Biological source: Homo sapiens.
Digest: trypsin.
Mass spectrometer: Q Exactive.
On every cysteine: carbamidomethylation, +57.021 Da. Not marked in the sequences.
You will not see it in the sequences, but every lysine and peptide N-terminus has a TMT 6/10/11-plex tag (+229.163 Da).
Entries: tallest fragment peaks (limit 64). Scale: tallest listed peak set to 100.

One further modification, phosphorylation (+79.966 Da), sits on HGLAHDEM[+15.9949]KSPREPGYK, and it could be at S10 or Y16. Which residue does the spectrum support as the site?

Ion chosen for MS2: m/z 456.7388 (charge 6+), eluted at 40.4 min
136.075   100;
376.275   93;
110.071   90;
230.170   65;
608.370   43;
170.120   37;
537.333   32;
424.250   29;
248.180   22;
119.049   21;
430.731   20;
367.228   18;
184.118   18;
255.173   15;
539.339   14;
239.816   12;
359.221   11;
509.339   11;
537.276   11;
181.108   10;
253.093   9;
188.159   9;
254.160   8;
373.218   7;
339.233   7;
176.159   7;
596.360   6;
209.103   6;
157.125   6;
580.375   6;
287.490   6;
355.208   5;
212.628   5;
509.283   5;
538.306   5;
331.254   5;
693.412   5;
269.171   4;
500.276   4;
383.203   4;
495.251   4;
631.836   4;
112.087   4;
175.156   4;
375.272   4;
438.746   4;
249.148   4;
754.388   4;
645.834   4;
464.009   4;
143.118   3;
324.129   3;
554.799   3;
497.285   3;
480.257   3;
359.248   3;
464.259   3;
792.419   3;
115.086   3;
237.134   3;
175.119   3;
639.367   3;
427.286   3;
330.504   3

HGLAHDEM[+15.9949]KS[+79.9663]PREPGYK, modified at S10. A modification at S10 accounts for y7²⁺ at 538.306, y2 at 539.339 and y3 at 596.360, whereas one at Y16 does not.

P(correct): 0.99
Assignments:
110.071,imm H
112.087,imm R-NH3
136.075,imm Y
181.108,int AH-CO
184.118,b1²⁺
209.103,int AH
212.628,b2²⁺
230.170,intact tag
249.148,b5³⁺
253.093,int HD
254.160,int PR
269.171,b3²⁺
287.490,b6³⁺
324.129,int AHD
330.504,b7³⁺
339.233,a1
359.248,y1-NH3
367.228,b1
373.218,b5²⁺
376.275,y1
383.203,int PRE
424.250,b2
430.731,b6²⁺
480.257,int PREP
495.251,b7²⁺
509.339,a3
537.276,int PREPG
537.333,b3
538.306,y7²⁺
539.339,y2
580.375,a4
596.360,y3
608.370,b4
693.412,y4